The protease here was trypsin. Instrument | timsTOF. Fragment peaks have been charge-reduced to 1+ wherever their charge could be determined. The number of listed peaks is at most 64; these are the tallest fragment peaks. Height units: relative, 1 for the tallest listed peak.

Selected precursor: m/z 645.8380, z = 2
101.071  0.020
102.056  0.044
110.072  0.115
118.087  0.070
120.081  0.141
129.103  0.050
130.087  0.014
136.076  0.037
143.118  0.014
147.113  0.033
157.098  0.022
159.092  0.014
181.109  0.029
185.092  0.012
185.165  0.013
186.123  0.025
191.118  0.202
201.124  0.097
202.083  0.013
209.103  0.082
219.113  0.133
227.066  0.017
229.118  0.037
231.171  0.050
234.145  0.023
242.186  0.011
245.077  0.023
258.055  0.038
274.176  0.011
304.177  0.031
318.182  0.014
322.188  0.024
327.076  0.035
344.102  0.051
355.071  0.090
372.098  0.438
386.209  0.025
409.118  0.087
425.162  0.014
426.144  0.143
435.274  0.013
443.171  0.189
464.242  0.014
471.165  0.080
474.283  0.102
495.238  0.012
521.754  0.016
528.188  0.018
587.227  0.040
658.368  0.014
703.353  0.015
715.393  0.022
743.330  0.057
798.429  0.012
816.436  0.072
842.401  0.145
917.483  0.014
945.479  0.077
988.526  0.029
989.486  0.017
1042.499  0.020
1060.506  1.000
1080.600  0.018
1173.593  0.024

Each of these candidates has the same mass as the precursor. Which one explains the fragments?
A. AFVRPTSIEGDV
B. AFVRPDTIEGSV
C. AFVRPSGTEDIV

Candidate C. b and y ions matched: 5 for A, 5 for B and 11 for C.

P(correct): 0.99
Peak labels: Imm-E at 102.056, y1+ at 118.087, Imm-F at 120.081, internal PS-CO at 157.098, internal PS at 185.092, a2+ at 191.118, internal DI-CO at 201.124, b2+ at 219.113, internal ED-H2O at 227.066, internal DI at 229.118, y2+ at 231.171, internal ED at 245.077, b3+ at 318.182, b9-H2O++ at 464.242, b4+ at 474.283, b10-H2O++ at 521.754, internal PSGTED at 587.227, b6+ at 658.368, b7+ at 715.393, b8-H2O+ at 798.429, b8+ at 816.436, a9+ at 917.483, b9+ at 945.479, b10-H2O+ at 1042.499, b10+ at 1060.506, b11+ at 1173.593